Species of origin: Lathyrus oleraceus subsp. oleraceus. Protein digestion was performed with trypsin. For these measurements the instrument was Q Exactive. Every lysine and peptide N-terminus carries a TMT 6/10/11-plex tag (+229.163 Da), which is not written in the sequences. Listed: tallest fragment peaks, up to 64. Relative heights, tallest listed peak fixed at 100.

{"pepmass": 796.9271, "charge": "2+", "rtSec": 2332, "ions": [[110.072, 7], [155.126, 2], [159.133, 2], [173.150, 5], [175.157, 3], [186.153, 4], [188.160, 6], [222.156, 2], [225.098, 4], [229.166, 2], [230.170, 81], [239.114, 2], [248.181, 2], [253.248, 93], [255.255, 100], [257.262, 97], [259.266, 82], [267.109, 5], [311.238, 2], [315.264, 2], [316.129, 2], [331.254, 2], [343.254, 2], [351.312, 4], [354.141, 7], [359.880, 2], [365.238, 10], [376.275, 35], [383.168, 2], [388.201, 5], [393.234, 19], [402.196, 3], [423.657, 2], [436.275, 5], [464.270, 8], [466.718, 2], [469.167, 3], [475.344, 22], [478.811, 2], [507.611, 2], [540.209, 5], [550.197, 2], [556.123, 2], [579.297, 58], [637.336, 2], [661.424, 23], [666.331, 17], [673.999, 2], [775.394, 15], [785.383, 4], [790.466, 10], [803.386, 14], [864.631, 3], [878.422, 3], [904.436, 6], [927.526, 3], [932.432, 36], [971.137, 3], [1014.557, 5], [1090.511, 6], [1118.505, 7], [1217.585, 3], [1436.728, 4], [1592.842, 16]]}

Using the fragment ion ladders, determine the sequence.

The 2+ precursor ion, m/z 796.9271, has neutral mass 1591.840 Da.

Series: y; read from: C-terminus; start: water plus a proton (19.018):
y1 376.275: +357.257 = K(+229.16)
y2 475.344: +99.069 = V
y3 661.424: +186.080 = W
y4 790.466: +129.042 = E
y5 927.526: +137.060 = H
y6 1014.557: +87.031 = S
How far from the last y ion to MH+? 578.29 = a gap, perhaps W + Y, after taking off the terminal +229.16

b ions in order from the N-terminus, measured from a proton (1.007):
b1 393.234: +392.227 = Y with the terminal +229.16
b2 464.270: +71.036 = A
b3 579.297: +115.027 = D
b4 666.331: +87.034 = S
b5 803.386: +137.055 = H
b6 932.432: +129.046 = E
b7 1118.505: +186.073 = W
b8 1217.585: +99.080 = V
Beyond the last b ion, up to the whole peptide (MH+, less water): 357.25 = K(+229.16)

The peptide in the match is YADSHEWVK, at 1591.840 Da by calculation.

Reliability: 99%
What each peak is: 376.275 is y1; 475.344 is y2; 661.424 is y3; 790.466 is y4; 927.526 is y5; 1014.557 is y6; 393.234 is b1; 464.270 is b2; 579.297 is b3; 666.331 is b4; 803.386 is b5; 402.196 is b5^2+; 932.432 is b6; 466.718 is b6^2+; 1118.505 is b7; 1217.585 is b8; 785.383 is b5-H2O; 365.238 is a1; 436.275 is a2; 775.394 is a5; 904.436 is a6; 1090.511 is a7; 1592.842 is prec; 354.141 is SHE internal; 469.167 is DSHE internal; 110.072 is Imm-H; 230.170 is cleaved tag